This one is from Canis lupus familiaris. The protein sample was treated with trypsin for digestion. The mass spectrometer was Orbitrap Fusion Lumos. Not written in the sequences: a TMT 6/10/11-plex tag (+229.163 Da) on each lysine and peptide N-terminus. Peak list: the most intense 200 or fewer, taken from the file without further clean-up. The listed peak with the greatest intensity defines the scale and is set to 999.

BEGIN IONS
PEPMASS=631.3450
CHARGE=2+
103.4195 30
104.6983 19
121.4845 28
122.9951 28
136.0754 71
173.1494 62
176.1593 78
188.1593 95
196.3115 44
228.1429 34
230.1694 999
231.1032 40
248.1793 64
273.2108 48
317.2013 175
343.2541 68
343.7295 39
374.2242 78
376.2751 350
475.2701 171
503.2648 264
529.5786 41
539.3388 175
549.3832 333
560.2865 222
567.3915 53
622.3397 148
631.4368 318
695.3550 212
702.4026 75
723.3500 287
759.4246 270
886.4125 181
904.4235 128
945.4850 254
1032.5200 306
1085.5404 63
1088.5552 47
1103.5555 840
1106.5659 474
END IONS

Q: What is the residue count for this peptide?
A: It contains 7 residues.

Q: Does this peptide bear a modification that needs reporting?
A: No.

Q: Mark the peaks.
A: 376.2751 y1 +K; 539.3388 y2 +Y; 702.4026 y3 +Y; 759.4246 y4 +G; 945.4850 y6 +GE; 317.2013 b1 +S; 374.2242 b2 +G; 503.2648 b3 +E; 560.2865 b4 +G; 723.3500 b5 +Y; 886.4125 b6 +Y; 475.2701 a3; 695.3550 a5; 622.3397 precursor-18(2+); 136.0754 imm(Y); 230.1694 intact tag

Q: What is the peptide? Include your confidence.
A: SGEGYYK
Confidence: very strong, 99%
Alternatives: -

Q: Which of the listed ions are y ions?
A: y1, y2, y3, y4 and y6.